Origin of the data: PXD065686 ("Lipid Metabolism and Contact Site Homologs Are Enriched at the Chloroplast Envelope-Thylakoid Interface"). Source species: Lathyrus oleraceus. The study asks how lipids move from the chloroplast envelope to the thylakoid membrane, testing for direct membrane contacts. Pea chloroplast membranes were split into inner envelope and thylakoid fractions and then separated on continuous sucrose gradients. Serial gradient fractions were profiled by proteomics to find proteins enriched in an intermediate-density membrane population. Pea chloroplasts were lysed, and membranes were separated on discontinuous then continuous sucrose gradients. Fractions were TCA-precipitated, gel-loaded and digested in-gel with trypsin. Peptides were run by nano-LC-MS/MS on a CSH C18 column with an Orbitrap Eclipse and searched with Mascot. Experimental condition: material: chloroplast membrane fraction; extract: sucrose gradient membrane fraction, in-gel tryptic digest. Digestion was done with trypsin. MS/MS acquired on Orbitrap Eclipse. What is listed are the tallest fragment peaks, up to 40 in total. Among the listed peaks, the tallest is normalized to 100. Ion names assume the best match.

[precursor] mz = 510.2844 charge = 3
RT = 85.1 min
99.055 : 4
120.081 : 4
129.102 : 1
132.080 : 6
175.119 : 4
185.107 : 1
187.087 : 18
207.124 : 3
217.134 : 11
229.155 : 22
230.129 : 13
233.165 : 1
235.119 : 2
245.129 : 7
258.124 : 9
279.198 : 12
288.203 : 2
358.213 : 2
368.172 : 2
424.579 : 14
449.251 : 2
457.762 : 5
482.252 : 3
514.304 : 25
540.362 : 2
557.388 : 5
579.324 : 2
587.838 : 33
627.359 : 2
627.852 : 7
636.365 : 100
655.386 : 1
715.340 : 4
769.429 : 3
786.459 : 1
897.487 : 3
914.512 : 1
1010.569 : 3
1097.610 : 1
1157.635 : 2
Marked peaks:
175.119	y1
288.203	y2
557.388	y4
279.198	y4^2
786.459	y6
914.512	y7
457.762	y7^2
514.304	y8^2
587.838	y9^2
636.365	y10^2
424.579	y10^3
258.124	b2
540.362	y4-NH3
655.386	y5-NH3
769.429	y6-NH3
897.487	y7-NH3
449.251	y7-NH3^2
1010.569	y8-NH3
1157.635	y9-NH3
579.324	y9-NH3^2
627.359	y10-H2O^2
627.852	y10-NH3^2
230.129	a2
217.134	internal PF-CO
245.129	internal PF
358.213	internal PFL
715.340	internal PFLQND
120.081	imm(F)
Rank 1: AWPFLQNDLRLR (99%)
Formula: C71H109N21O17 | Calculated monoisotopic mass: 1527.8310 Da | Error: +0.2 ppm | Matched intensity: 81% | Species: Pisum sativum | Neutral mass: 1527.831 Da